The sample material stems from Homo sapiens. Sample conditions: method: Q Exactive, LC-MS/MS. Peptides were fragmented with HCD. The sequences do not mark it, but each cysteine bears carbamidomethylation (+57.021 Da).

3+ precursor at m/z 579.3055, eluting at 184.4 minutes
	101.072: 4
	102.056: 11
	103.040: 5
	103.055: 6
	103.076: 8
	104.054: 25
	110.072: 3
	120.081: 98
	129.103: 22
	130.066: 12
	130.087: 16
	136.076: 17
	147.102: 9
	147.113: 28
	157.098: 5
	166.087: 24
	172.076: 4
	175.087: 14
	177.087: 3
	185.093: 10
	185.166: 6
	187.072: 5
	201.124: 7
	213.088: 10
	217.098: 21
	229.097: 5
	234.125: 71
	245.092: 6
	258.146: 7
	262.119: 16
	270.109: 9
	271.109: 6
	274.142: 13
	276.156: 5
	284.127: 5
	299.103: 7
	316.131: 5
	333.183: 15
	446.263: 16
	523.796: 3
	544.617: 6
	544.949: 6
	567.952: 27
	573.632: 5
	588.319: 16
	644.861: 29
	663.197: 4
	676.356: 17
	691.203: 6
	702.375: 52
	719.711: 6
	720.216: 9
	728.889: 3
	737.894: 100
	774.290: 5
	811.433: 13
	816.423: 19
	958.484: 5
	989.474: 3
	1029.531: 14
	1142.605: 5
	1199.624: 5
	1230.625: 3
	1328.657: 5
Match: NFADIERTITELGEK (99%)
Formula: C75H122N20O27
Calculated monoisotopic mass: 1734.8788 Da
Precursor error: +9.1 ppm
Intensity explained: 62%
Source protein: Dihydrolipoyllysine-residue succinyltransferase component of 2-oxoglutarate dehydrogenase complex, mitochondrial (DLST, P36957)
Position in protein: 339-353
Protein's organism: Homo sapiens
Observed mass: 1734.895 Da
Residues whose order the peaks leave open: A3-D4, R7-I9, T10-E11
What each peak is:
102.06 → Imm-E
120.08 → Imm-F
129.10 → y(1)-H2O
130.07 → y(2)-NH3++
130.09 → y(1)-NH3
147.11 → y(1)
187.07 → AD internal
234.13 → a(2)
245.09 → b(2)-NH3
258.15 → y(2)-H2O
262.12 → b(2)
276.16 → y(2)
316.13 → b(3)-NH3
333.18 → y(3)
446.26 → y(4)
523.80 → y(9)++
573.63 → precursor-NH3+++
588.32 → y(10)++
644.86 → y(11)++
676.36 → y(6)
702.38 → b(12)++
728.89 → y(13)-H2O++
737.89 → y(13)++
811.43 → y(14)++